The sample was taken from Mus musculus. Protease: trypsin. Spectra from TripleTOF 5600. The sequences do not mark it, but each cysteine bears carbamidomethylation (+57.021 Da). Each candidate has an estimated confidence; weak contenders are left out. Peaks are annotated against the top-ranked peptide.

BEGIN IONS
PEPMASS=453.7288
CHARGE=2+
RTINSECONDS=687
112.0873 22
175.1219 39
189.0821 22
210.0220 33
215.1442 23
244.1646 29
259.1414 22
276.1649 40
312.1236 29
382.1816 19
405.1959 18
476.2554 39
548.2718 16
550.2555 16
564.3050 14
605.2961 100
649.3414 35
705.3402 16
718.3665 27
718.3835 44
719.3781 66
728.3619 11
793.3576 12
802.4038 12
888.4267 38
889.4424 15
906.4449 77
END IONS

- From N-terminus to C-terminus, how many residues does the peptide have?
  It contains 8 residues.

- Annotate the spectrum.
  175.1219 -> y1 +R | 276.1649 -> y2 +T | 476.2554 -> y4 +EA | 605.2961 -> y5 +E | 793.3576 -> y7 +ST | 259.1414 -> y2-NH3 | 112.0873 -> imm R-NH3

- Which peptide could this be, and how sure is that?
  1) LSTEEATR (prob. 0.98)

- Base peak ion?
  The ion y5 gives the peak at m/z 605.2961; it corresponds to the last 5 residues (EEATR), charge 1+.

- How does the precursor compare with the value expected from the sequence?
  The m/z calculates to 453.7300, so the error is -2.6 ppm.

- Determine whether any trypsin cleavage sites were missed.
  The peptide contains none.

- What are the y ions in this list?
  y1, y2, y4, y5 and y7.